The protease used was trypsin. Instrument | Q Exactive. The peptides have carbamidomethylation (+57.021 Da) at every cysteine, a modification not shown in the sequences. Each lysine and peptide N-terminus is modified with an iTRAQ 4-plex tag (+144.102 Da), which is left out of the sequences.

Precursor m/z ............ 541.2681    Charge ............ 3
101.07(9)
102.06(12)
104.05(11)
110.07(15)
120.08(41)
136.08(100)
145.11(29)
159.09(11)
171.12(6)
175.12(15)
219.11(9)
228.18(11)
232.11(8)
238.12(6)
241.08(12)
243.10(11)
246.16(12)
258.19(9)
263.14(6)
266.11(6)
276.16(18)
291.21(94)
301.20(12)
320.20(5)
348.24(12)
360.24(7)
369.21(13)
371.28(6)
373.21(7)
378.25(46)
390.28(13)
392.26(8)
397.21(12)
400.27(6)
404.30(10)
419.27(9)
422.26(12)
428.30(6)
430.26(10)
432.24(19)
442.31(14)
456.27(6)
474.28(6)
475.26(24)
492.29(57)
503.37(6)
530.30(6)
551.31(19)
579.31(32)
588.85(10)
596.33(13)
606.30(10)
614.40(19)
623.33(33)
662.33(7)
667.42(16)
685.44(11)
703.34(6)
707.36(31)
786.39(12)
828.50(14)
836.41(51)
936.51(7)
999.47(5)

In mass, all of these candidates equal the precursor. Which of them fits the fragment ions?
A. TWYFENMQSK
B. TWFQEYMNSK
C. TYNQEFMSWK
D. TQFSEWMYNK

Answer B: TWFQEYMNSK. The matched b and y ions number 4 for A, 11 for B, 2 for C and 2 for D.

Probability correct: 99%
Matched peaks: 136.08 immonium Y, 291.21 y_1, 492.29 y_3, 836.41 b_5, 378.25 y_2, 120.08 immonium F, 623.33 y_4, 579.31 b_3, 707.36 b_4, 145.11 tag ion, 475.26 y_3-NH3, 551.31 a_3, 432.24 b_2, 102.06 immonium E, 246.16 b_1, 786.39 y_5, 104.05 immonium M, 159.09 immonium W, 606.30 y_4-NH3, 101.07 immonium Q, 360.24 y_2-H2O, 474.28 y_3-H2O, 999.47 b_6